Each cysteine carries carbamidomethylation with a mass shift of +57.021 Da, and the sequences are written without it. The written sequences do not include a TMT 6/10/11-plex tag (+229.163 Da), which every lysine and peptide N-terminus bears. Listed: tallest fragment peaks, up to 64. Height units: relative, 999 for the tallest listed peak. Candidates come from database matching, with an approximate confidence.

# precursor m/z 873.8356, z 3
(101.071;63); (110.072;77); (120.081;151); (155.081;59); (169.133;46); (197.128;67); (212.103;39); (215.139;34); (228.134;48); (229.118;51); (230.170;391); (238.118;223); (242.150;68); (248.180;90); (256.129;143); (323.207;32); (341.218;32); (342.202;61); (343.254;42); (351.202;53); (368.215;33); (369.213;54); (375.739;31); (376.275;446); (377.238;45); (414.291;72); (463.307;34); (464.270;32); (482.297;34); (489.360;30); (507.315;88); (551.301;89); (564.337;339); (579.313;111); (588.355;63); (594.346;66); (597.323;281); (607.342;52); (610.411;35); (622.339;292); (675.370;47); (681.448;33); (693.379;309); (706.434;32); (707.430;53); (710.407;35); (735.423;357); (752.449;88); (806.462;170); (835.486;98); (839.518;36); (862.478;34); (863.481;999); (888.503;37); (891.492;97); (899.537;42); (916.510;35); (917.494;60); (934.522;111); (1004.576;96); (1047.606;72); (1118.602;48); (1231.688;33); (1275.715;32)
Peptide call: FSSALQPGTLLDLLQIEGMK, probability 99%
Molecular formula: C113[13C]8H201N25[15N]2O34S
Calculated mass: 2618.4759 Da
Error: +3.5 ppm
Intensity explained: 79%
Bonds covered: 16 of 19
Protein: Vacuolar protein sorting-associated protein 37C (Vps37c, Q8R105)
Position in protein: 91-110
Measured neutral mass: 2618.485 Da
Residues the ladder does not order: P7-T9, D12-L13
Annotation:
| m/z | ion |
|---|---|
| 863.481 | b6 |
| 376.275 | y1 |
| 230.170 | whole tag |
| 735.423 | b5 |
| 564.337 | y3 |
| 693.379 | y4 |
| 622.339 | b4 |
| 597.323 | int. PGTLLD |
| 238.118 | int. PGT-H2O |
| 806.462 | y5 |
| 120.081 | Imm-F |
| 256.129 | int. PGT |
| 934.522 | y6 |
| 835.486 | a6 |
| 551.301 | b3 |
| 507.315 | y2 |
| 1047.606 | y7 |
| 242.150 | int. LQ |
| 197.128 | int. TL-H2O |
| 594.346 | a4 |
| 101.071 | Imm-Q |
| 342.202 | int. LLD |
| 917.494 | y6-NH3 |
| 155.081 | int. PG |
| 369.213 | int. PGTL |
| 707.430 | a5 |
| 229.118 | int. LD |
| 1118.602 | b9 |
| 675.370 | y4-H2O |
| 377.238 | b1 |
| 916.510 | y6-H2O |
| 482.297 | int. PGTLL |
| 215.139 | int. TL |
| 1231.688 | b10 |
| 464.270 | b2 |
| 1275.715 | y9 |

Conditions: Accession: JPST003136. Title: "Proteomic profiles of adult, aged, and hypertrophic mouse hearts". The analysed material came from Mus musculus. The study examines how protein isoform usage in the mouse heart changes with age and with isoproterenol-induced pathological hypertrophy, compared with the fetal gene program. Adult and aged mice of both sexes received saline or isoproterenol by osmotic pump for 7 or 14 days. Left ventricle proteomes were multiplexed with TMT 10-plex. The sample: strain: C57BL/6J; material: heart left ventricle. Protease for the digest: trypsin. Run on Q Exactive, fragmented with HCD.